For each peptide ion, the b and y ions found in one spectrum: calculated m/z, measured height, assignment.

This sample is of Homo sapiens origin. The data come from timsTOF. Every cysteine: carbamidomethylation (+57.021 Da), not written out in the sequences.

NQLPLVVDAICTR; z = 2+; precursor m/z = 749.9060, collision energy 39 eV
243.11	24	b2
356.19	27	b3
436.20	37	y3
549.28	34	y4
566.33	34	b5
620.32	21	y5
735.35	25	y6
834.41	70	y7
933.48	42	y8
1046.57	3	y9
1143.62	100	y10
1256.70	4	y11

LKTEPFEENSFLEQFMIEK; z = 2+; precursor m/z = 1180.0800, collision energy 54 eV
389.24	78	y3
472.28	100	b4
520.28	36	y4
667.35	38	y5
716.40	34	b6
845.44	41	b7
924.45	65	y7
974.48	17	b8

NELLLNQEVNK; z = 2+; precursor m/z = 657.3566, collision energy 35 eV
244.09	75	b2
357.18	88	b3
470.26	60	b4
489.27	73	y4
617.33	93	y5
731.37	67	y6
844.45	66	y7
957.54	100	y8
1070.62	69	y9

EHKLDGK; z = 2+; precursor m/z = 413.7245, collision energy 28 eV
204.13	49	y2
267.11	24	b2
319.16	100	y3
395.20	28	b3
432.25	47	y4
508.29	99	b4
560.34	71	y5
623.31	17	b5
680.34	36	b6
697.40	36	y6

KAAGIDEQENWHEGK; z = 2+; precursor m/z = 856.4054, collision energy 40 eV
441.28	100	b5
470.24	10	y4
556.31	60	b6
656.32	60	y5
770.36	46	y6
899.40	89	y7
1242.57	67	b11
1271.53	24	y10

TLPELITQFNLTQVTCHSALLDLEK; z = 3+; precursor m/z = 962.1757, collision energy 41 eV
441.23	66	b4
554.32	100	b5
667.40	71	b6
730.43	44	y6
768.45	21	b7
807.91	26	y14^2
864.45	99	y15^2
888.50	44	y8
896.51	38	b8
921.47	63	y16^2
995.01	59	y17^2
1025.56	24	y9
1059.04	35	y18^2
1109.56	56	y19^2
1166.10	55	y20^2
1222.65	76	y21^2
1287.17	8	y22^2
1335.69	60	y23^2
1598.88	8	b14

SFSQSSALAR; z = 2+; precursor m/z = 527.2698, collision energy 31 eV
235.11	68	b2
322.14	100	b3
430.28	65	y4
517.31	90	y5
604.34	76	y6
732.40	61	y7
819.43	54	y8

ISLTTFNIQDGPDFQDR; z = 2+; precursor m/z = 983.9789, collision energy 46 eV
290.15	62	y2
565.27	100	y4
663.37	80	b6
777.35	46	y6
777.41	60	b7
834.37	25	y7
890.50	69	b8
949.40	71	y8
1077.46	62	y9

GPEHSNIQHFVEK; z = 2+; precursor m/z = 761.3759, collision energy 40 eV
276.16	87	y2
421.18	76	b4
508.22	71	b5
522.29	56	y4
659.35	64	y5
735.34	68	b7
863.40	59	b8
900.49	56	y7
1000.46	100	b9
1014.54	10	y8
1101.57	83	y9

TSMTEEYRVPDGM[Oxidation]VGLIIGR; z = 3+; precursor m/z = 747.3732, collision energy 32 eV
320.13	38	b3
345.22	85	y3
421.18	65	b4
499.72	59	b8^2
549.25	69	b9^2
550.22	83	b5
571.39	53	y5
572.31	79	y11^2
621.85	57	y12^2
628.41	59	y6
679.26	47	b6
683.80	100	b12^2
699.90	46	y13^2
727.48	35	y7
781.43	57	y14^2
806.85	65	b14^2
845.95	61	y15^2
910.47	67	y16^2
931.54	41	y9
961.00	35	y17^2
1026.52	86	y18^2
1046.57	57	y10
1070.03	52	y19^2
1097.49	10	b9
1143.62	38	y11

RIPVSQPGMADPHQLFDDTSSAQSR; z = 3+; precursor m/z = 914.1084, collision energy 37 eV
635.31	47	y6
736.36	58	y7
746.34	77	y13^2
757.88	100	b14^2
794.87	64	y14^2
953.42	66	y17^2
1002.98	74	b18^2
1053.51	62	b19^2
1113.48	44	y10
1152.58	40	b11
1240.09	25	b23^2